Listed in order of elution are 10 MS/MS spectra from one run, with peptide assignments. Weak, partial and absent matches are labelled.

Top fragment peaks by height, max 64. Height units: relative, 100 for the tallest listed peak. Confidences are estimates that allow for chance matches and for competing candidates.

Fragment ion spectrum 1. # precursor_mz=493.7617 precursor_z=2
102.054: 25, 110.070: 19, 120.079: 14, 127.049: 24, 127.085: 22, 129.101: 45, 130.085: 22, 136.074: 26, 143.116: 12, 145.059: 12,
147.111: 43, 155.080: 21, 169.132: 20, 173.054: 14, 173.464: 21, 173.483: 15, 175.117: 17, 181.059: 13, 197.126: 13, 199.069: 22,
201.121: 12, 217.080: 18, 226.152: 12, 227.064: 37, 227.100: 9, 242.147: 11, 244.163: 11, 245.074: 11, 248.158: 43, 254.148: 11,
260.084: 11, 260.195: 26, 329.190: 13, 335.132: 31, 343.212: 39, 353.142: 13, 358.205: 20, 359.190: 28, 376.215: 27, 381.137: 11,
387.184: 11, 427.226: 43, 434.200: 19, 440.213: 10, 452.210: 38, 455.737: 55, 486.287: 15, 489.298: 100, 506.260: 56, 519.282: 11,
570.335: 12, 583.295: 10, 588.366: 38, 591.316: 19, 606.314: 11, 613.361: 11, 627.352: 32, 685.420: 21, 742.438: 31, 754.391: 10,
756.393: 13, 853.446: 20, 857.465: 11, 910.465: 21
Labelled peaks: y1 = 147.11 | y2 = 248.16 | y3 = 376.22 | y4 = 489.30 | y5 = 588.37 | y6 = 685.42 | y6^2 = 343.21 | y7 = 742.44 | y8 = 857.47 | b2 = 245.07 | y1-18 = 129.10 | y1-17 = 130.09 | y3-18 = 358.21 | y3-17 = 359.19 | b2-18 = 227.06 | b4-18 = 381.14 | a1 = 102.05 | a2 = 217.08 | internal GPV = 254.15
Likeliest peptide: EDGPVLQTK
Confidence in the match: 0.99

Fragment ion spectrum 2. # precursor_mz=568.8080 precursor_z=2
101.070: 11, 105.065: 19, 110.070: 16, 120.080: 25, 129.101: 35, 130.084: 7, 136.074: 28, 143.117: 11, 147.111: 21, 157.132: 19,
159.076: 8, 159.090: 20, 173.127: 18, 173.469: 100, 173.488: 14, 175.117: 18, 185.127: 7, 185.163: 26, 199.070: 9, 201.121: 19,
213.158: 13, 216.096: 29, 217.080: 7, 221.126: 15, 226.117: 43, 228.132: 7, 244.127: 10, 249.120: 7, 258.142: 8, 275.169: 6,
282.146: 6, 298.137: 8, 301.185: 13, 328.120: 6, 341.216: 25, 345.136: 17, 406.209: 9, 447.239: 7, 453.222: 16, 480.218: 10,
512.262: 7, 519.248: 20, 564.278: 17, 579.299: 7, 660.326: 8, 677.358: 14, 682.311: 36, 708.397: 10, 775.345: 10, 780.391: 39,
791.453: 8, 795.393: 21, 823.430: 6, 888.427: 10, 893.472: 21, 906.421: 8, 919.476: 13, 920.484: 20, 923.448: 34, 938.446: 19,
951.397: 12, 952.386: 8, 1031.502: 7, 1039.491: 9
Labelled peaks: y1 = 175.12 | y5 = 519.25 | y6 = 682.31 | y7 = 795.39 | y8 = 923.45 | b2 = 213.16 | b3 = 341.22 | y8-17 = 906.42 | y8-18^2 = 453.22 | a2 = 185.16 | internal SAEG = 345.14 | imm(Q) = 101.07 | imm(Y) = 136.07
Likeliest peptide: LVQLYSAEGR selected as M+1
Confidence in the match: 0.90

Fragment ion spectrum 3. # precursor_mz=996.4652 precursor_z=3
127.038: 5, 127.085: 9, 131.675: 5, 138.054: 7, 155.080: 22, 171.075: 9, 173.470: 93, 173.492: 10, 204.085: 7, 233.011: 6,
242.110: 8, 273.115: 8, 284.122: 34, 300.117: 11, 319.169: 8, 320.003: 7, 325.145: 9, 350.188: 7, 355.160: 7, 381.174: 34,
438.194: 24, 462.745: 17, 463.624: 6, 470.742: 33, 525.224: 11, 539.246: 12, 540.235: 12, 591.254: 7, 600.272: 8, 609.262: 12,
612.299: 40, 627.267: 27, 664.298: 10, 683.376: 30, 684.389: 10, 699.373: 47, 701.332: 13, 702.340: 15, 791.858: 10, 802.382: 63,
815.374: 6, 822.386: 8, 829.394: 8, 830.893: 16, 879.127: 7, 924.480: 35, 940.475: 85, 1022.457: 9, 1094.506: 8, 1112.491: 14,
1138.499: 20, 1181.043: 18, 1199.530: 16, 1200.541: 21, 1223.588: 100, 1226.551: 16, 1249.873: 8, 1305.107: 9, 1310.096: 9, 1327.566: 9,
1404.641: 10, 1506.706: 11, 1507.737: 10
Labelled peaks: y3 = 319.17 | y7 = 699.37 | y7^2 = 350.19 | y10 = 940.48 | y10^2 = 470.74 | y13 = 1223.59 | y13^2 = 612.30 | y16 = 1506.71 | y17^2 = 802.38 | y18^2 = 830.89 | y25^2 = 1181.04 | b4 = 273.12 | b7 = 540.24 | b8 = 627.27 | b12 = 1022.46 | b15 = 1327.57 | y18-17^2 = 822.39 | b8-18 = 609.26 | internal GP-28 = 127.09 | internal GP = 155.08 | internal P(+15.99)G = 171.08 | internal P(+15.99)GA = 242.11 | internal PGE = 284.12 | internal GEP(+15.99) = 300.12 | internal GPP(+15.99)G = 325.15 | internal PP(+15.99)GS = 355.16 | internal PPGE = 381.17 | internal PGEPG = 438.19 | internal PP(+15.99)GSP(+15.99)G = 525.22 | internal P(+15.99)GPQGF = 600.27
Likeliest peptide: GSAGPP(+15.99)GSP(+15.99)GPQGFTGPPGEPGEP(+15.99)GAP(+15.99)GPLGSR
Confidence in the match: 0.35
Close rivals: something else (0.65)

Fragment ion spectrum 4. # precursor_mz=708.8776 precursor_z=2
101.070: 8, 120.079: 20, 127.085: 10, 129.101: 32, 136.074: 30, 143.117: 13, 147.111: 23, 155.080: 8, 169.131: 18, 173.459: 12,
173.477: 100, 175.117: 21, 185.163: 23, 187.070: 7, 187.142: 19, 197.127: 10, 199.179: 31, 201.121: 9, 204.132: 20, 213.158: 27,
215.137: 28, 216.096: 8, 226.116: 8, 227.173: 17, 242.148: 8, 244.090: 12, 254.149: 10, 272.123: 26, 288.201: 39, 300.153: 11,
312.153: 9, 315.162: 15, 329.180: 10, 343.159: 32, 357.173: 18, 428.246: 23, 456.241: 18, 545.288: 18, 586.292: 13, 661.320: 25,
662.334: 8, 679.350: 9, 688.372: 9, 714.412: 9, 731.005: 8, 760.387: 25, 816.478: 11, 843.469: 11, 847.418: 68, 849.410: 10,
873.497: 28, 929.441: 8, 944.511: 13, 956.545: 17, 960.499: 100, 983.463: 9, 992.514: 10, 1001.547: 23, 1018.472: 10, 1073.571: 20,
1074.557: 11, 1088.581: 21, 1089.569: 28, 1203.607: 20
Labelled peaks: y1 = 175.12 | y2 = 288.20 | y6 = 661.32 | y7 = 760.39 | y8 = 847.42 | y9 = 960.50 | b3 = 272.12 | b4 = 343.16 | b5 = 456.24 | a2 = 129.10 | a4 = 315.16 | a5 = 428.25 | internal GDA = 244.09 | internal DAI = 300.15 | internal GDAI = 357.17
Likeliest peptide: VGDAILSVNGSDLR selected as M+1
Confidence in the match: 0.99

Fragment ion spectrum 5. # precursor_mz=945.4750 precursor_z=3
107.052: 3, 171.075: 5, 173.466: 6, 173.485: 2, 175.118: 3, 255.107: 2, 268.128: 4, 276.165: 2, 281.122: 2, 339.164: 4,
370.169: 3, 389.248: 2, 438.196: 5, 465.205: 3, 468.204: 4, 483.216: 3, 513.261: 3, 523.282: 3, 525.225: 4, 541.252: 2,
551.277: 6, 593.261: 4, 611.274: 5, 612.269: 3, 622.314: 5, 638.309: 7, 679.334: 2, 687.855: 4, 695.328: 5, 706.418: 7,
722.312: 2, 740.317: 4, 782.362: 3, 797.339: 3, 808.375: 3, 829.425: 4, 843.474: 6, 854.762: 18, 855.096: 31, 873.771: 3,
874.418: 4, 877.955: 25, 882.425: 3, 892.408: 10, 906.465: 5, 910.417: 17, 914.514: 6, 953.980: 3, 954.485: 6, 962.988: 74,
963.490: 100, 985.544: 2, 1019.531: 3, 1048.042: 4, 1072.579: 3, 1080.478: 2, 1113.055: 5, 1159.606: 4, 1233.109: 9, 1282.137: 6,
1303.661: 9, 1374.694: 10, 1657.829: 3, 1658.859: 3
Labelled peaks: y1 = 175.12 | y2 = 276.17 | y3 = 389.25 | y6 = 706.42 | y7 = 843.47 | y8 = 914.51 | y9 = 985.54 | y10 = 1072.58 | y11 = 1159.61 | y13 = 1303.66 | y14 = 1374.69 | y14^2 = 687.86 | y17 = 1657.83 | y17^2 = 829.43 | y18^2 = 877.96 | y19^2 = 906.47 | y20^2 = 962.99 | y21^2 = 1019.53 | y22^2 = 1048.04 | y26^2 = 1233.11 | y28^3 = 873.77 | b5 = 370.17 | b6 = 483.22 | b8 = 611.27 | b9 = 740.32 | b10 = 797.34 | b11 = 910.42 | b13 = 1080.48 | y14-17^2 = 679.33 | y20-18^2 = 953.98 | y20-17^2 = 954.49 | b4-18 = 255.11 | b6-18 = 465.21 | b8-18 = 593.26 | b9-18 = 722.31 | b11-18 = 892.41 | a11 = 882.43 | internal P(+15.99)G = 171.08 | internal GPP(+15.99) = 268.13 | internal PP(+15.99)GA = 339.16 | internal P(+15.99)GPP(+15.99)G = 438.20 | internal PP(+15.99)GAE = 468.20 | internal PP(+15.99)GAEG = 525.23 | internal P(+15.99)GPP(+15.99)GI = 551.28 | y20^2 iso1 = 963.49
Likeliest peptide: GASGPP(+15.99)GAEGIP(+15.99)GPP(+15.99)GIAGSSSAAHGFLITR
Confidence in the match: 0.75
Close rivals: something else (0.25)

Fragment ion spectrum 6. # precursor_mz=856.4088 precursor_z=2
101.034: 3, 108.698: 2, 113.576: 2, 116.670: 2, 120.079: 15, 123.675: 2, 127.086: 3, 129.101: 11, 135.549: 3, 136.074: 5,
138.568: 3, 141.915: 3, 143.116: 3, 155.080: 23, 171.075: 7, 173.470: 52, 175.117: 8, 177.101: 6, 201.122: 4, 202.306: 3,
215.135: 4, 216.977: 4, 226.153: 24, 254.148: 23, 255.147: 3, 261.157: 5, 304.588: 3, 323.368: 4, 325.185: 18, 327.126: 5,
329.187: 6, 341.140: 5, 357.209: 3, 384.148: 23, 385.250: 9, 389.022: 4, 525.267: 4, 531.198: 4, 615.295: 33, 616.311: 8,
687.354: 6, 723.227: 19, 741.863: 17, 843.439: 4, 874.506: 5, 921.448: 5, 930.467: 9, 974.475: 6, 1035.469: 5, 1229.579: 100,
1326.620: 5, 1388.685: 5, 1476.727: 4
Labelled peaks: y1 = 175.12 | y3 = 329.19 | y6 = 616.31 | y7 = 687.35 | y9 = 843.44 | y10 = 930.47 | y13 = 1229.58 | y13^2 = 615.30 | y16^2 = 741.86 | b1 = 101.03 | b3 = 327.13 | b4 = 384.15 | internal PGV = 254.15
Likeliest peptide: (+43.01)-GEPGVP(+15.99)GESGVAGVMGPR
Confidence in the match: 0.40
Close rivals: something else (0.60)

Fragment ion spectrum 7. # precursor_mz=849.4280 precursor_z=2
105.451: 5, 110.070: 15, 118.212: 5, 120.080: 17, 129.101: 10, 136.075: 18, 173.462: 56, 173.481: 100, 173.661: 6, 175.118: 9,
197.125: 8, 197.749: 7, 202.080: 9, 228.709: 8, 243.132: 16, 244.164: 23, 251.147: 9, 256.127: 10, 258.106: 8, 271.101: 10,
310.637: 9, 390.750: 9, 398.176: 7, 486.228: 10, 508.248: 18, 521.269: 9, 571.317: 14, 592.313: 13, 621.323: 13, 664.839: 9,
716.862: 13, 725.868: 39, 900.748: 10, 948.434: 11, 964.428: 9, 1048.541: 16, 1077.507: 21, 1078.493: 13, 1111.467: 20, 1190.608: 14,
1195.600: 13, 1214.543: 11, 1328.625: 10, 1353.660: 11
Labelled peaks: y2 = 244.16 | y4 = 521.27 | y8 = 964.43 | y9 = 1077.51 | y10 = 1190.61 | b2 = 258.11 | b4 = 508.25 | b5 = 621.32 | y1-18 = 129.10 | imm(H) = 110.07 | imm(Y) = 136.08
Likeliest peptide: (+43.01)-VDIHLLDVNDNYPK
Confidence in the match: 0.35
Close rivals: something else (0.65)

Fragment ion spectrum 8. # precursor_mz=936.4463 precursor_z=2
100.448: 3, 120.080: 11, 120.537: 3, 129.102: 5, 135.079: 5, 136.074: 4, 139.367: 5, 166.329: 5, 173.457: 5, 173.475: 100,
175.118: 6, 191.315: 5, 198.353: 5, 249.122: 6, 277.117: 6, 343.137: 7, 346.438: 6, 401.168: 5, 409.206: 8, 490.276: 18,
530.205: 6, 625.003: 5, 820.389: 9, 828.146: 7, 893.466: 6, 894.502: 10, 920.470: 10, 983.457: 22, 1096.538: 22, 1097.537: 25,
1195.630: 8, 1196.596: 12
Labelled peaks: y1 = 175.12 | y4 = 490.28 | y7 = 820.39 | y8 = 983.46 | y9 = 1096.54 | b2 = 277.12 | a2 = 249.12 | imm(F) = 120.08 | imm(Y) = 136.07 | y9 iso1 = 1097.54
Likeliest peptide: FEDGDLVLYQSN(+0.98)AMLR
Confidence in the match: 0.85
Close rivals: something else (0.15)

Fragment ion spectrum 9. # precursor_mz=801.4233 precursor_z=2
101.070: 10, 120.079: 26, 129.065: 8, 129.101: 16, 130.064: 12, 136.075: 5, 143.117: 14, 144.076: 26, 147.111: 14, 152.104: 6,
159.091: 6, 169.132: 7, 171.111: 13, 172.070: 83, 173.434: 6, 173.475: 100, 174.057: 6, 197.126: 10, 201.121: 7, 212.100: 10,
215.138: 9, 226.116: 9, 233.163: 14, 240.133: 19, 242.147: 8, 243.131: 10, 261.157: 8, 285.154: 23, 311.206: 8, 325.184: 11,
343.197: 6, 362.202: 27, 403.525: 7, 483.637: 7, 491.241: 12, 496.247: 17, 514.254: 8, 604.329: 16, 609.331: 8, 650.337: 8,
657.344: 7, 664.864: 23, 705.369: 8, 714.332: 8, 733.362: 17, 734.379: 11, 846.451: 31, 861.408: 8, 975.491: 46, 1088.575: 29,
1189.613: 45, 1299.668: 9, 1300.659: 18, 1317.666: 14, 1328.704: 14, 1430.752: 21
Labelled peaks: y1 = 147.11 | y3 = 362.20 | y4 = 491.24 | y5 = 604.33 | y6 = 733.36 | y7 = 846.45 | y8 = 975.49 | y9 = 1088.58 | y10 = 1189.61 | y11 = 1317.67 | y12 = 1430.75 | b1 = 172.07 | b2 = 285.15 | b4 = 514.25 | y1-18 = 129.10 | y11-18 = 1299.67 | y11-17 = 1300.66 | y11-18^2 = 650.34 | b4-18 = 496.25 | b5-18 = 609.33 | a1 = 144.08 | internal TL-18 = 197.13 | internal TL = 215.14 | internal IQ = 242.15 | internal LE = 243.13 | internal IQT-18 = 325.18 | internal IQT = 343.20 | imm(Q) = 101.07
Likeliest peptide: (+43.01)-QIQTLEIELESQK
Confidence in the match: 0.90

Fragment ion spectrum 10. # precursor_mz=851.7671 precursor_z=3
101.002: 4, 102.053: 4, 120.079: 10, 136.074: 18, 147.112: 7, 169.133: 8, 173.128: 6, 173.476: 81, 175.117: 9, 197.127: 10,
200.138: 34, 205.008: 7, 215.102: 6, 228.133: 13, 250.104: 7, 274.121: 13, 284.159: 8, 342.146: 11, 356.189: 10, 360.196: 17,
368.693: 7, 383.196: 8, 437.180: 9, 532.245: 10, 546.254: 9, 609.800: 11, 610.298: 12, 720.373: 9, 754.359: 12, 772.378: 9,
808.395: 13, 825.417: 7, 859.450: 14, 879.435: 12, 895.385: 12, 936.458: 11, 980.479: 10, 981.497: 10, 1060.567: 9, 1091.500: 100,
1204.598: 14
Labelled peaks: y1 = 175.12 | y3 = 360.20 | y5 = 532.25 | y8 = 895.39 | y10 = 1091.50 | y10^2 = 546.25 | y11 = 1204.60 | b2 = 228.13 | b3 = 356.19 | b7 = 772.38 | b7-18 = 754.36 | a2 = 200.14 | internal PV-28 = 169.13 | internal PV = 197.13 | imm(E) = 102.05 | imm(Y) = 136.07
Likeliest peptide: (+57.02)-GLQSDTLYTVTLIPVYAEGDGQR
Confidence in the match: 0.35
Close rivals: something else (0.65)

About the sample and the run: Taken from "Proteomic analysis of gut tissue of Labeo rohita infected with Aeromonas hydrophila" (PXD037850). Organism: Labeo rohita. Experimental condition: material: intestine tissue; treatment: vehicle (PBS injection); time: 48 hours post infection. Enzymatic digestion was performed using trypsin. Peptides were fragmented with HCD and the spectra were recorded on Orbitrap Fusion.